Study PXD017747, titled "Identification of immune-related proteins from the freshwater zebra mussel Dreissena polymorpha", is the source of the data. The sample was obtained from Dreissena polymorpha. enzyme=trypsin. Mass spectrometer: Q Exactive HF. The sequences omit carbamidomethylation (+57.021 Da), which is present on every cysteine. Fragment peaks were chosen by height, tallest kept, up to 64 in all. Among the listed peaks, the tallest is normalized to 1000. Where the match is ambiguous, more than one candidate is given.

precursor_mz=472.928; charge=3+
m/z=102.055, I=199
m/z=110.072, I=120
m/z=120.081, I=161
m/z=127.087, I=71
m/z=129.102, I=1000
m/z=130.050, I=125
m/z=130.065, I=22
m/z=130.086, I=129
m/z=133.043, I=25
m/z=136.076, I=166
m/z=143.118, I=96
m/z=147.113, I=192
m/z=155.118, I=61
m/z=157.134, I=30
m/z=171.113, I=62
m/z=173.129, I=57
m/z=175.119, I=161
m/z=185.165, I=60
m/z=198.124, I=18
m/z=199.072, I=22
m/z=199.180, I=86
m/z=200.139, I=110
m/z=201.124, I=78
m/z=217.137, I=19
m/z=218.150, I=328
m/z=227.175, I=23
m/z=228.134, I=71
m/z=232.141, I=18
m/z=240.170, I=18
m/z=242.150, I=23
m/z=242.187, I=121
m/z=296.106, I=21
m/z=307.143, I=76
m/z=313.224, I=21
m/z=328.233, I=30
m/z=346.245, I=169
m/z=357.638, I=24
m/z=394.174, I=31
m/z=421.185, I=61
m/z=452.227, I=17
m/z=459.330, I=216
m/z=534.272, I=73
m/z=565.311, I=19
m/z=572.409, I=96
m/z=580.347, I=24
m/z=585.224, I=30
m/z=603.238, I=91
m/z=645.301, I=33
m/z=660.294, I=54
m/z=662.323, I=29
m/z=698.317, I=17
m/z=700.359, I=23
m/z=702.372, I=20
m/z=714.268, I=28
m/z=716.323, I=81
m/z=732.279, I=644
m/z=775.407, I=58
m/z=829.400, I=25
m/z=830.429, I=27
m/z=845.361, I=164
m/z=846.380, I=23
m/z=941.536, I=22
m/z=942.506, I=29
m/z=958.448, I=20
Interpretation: [Acetyl]-SESRDDLIIKAK (prob. 0.99)
Formula: C60H105N17O22; Monoisotopic mass: 1415.7620 Da; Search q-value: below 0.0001; Protein: 14-3-3 domain-containing protein (DPMN_062437, A0A9D4C8W1); Residues whose order the peaks leave open: E2-D6
Peak annotations: [(102.055, "a1+"), (129.102, "y1-H2O+"), (130.050, "b1+"), (130.086, "y1-NH3+"), (147.113, "y1+"), (199.180, "internal-LI-CO"), (200.139, "y2-H2O+"), (201.124, "y2-NH3+"), (218.150, "y2+"), (227.175, "internal-LI"), (242.187, "internal-IK"), (313.224, "internal-IKA"), (328.233, "y3-H2O+"), (346.245, "y3+"), (357.638, "b6-H2O++"), (459.330, "y4+"), (572.409, "y5+"), (714.268, "b6-H2O+"), (732.279, "b6+"), (845.361, "b7+"), (958.448, "b8+")]